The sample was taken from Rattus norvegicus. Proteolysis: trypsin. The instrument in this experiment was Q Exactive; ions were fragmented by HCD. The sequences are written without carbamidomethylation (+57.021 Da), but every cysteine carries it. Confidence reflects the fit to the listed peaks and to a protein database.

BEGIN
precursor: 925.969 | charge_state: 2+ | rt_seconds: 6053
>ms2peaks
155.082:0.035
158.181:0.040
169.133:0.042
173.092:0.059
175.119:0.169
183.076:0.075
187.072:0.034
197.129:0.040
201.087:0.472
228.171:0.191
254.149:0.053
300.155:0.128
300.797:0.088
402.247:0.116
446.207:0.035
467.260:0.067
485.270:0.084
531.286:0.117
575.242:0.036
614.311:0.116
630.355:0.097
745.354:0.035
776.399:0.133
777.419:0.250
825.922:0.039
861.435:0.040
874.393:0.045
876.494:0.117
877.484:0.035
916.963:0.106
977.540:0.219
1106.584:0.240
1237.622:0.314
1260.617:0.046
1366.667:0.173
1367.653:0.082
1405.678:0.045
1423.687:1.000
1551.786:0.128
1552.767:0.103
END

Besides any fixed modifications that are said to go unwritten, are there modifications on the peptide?
No, there is none to report.

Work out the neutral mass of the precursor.
1849.923 Da. Working: subtract the proton mass 1.00728 from the m/z, then multiply by 2.

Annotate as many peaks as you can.
173.092	a2
175.119	y1
183.076	b2-H2O
187.072	int. GE
201.087	b2
228.171	int. VK
300.155	b3
402.247	y3
446.207	int. KGEM
467.260	b5-H2O
485.270	b5
531.286	y4
614.311	b6
630.355	y5
745.354	b7
776.399	y13++
777.419	y6
825.922	y14++
874.393	b8
876.494	y7
916.963	p-H2O++
977.540	y8
1106.584	y9
1237.622	y10
1366.667	y11
1405.678	y12-H2O
1423.687	y12
1551.786	y13

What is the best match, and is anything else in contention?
{"EAVKGEMETVFVENLR": "99%"}

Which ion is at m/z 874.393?
The m/z 874.393 peak is b8, meaning the first 8 residues (EAVKGEME), charge 1+.